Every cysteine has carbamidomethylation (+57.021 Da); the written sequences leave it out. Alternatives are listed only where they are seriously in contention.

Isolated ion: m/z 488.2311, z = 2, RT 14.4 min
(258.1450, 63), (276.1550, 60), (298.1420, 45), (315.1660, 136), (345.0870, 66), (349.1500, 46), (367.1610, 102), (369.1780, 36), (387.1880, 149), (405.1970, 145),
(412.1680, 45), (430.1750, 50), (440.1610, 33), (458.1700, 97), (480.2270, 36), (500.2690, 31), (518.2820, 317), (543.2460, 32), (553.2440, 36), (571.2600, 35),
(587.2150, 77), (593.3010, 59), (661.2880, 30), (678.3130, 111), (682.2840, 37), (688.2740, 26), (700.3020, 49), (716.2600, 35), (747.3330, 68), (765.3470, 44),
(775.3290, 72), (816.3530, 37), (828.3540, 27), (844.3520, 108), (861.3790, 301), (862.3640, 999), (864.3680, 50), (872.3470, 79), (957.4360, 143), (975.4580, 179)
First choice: LN[Ammonia-loss]SCLEEK
P(correct): 0.75
Measured neutral mass: 974.448 Da
Assignments: 258.15 y2-H2O; 276.16 y2; 298.14 b3; 345.09 int N[Ammonia-loss]SC; 387.19 y3-H2O; 405.20 y3; 430.18 a4; 440.16 b4-H2O; 458.17 b4; 500.27 y4-H2O; 518.28 y4; 553.24 b5-H2O; 571.26 b5; 661.29 y5-NH3; 678.31 y5; 682.28 b6-H2O; 700.30 b6; 747.33 y6-H2O; 765.35 y6; 844.35 y7-H2O; 862.36 y7

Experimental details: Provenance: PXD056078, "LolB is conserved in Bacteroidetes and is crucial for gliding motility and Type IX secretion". Sample organism: Flavobacterium johnsoniae. Digestion: trypsin. MS/MS acquired on timsTOF Pro.